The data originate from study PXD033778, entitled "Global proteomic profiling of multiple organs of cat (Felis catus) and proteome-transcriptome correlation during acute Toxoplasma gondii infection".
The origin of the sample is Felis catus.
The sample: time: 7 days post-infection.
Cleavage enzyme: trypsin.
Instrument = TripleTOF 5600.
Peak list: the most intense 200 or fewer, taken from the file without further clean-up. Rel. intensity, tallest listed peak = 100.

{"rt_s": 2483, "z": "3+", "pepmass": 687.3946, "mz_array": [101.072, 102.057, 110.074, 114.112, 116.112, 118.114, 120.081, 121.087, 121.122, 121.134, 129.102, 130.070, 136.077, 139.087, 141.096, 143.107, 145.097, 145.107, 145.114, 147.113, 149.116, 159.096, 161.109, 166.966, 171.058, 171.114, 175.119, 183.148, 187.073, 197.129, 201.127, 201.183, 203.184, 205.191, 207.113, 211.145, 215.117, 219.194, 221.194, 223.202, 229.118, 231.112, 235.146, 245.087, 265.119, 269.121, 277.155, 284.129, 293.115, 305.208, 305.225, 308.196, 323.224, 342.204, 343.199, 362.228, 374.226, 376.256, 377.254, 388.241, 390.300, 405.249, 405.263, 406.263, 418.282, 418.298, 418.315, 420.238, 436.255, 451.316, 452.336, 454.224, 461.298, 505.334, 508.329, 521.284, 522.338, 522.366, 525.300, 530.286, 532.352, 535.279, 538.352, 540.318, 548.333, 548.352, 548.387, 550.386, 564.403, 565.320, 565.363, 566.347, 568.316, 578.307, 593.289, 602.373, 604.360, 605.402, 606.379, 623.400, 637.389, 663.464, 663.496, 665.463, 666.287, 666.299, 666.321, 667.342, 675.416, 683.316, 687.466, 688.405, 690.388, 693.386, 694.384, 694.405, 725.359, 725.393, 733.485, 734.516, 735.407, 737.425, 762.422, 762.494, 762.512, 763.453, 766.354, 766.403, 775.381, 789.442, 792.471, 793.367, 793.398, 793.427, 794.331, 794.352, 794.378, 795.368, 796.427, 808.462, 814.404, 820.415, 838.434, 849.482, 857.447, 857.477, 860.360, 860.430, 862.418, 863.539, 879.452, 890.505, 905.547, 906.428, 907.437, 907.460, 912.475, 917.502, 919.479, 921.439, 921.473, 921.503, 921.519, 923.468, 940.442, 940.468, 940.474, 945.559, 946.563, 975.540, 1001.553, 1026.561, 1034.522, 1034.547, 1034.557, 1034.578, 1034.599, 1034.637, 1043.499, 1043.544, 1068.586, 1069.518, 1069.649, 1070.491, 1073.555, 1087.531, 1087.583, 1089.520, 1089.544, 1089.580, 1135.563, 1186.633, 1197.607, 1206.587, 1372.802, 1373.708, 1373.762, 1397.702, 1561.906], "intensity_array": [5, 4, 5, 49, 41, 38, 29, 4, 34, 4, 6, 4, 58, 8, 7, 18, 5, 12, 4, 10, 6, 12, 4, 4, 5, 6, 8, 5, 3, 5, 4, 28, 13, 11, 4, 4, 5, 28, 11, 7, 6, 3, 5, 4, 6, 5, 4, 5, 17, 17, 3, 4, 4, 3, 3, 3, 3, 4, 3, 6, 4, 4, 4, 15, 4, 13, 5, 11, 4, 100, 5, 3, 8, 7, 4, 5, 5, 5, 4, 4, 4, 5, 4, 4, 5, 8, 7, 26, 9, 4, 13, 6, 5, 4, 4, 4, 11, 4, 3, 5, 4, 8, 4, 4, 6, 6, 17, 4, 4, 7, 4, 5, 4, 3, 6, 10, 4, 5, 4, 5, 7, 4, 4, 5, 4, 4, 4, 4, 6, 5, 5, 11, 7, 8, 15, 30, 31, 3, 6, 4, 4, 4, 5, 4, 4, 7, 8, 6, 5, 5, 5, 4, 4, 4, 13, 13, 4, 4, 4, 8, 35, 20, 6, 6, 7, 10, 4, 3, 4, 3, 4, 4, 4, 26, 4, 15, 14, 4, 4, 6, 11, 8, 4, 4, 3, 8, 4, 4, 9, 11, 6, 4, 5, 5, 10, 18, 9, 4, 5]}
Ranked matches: {"[iTRAQ8plex]-TVTEGELYEALVK[iTRAQ8plex]": "near certain, 99%"}
Mods: an iTRAQ 8-plex tag on the N-terminus and an iTRAQ 8-plex tag on K13
Formula: C79[13C]14H154N20[15N]2O29
Calculated mass: 2059.1662 Da
Mass error: -2.1 ppm
Share of listed intensity explained: 28%
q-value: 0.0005
Neutral mass: 2059.162 Da
Peak labels:
114.112 reporter ion
116.112 reporter ion
118.114 reporter ion
121.122 reporter ion
136.077 imm(Y)
305.208 cleaved tag
406.263 b1
451.316 y1
505.334 b2
550.386 y2
606.379 b3
663.464 y3
734.516 y4
735.407 b4
863.539 y5
921.473 b6
1034.578 b7
1197.607 b8
1397.702 b10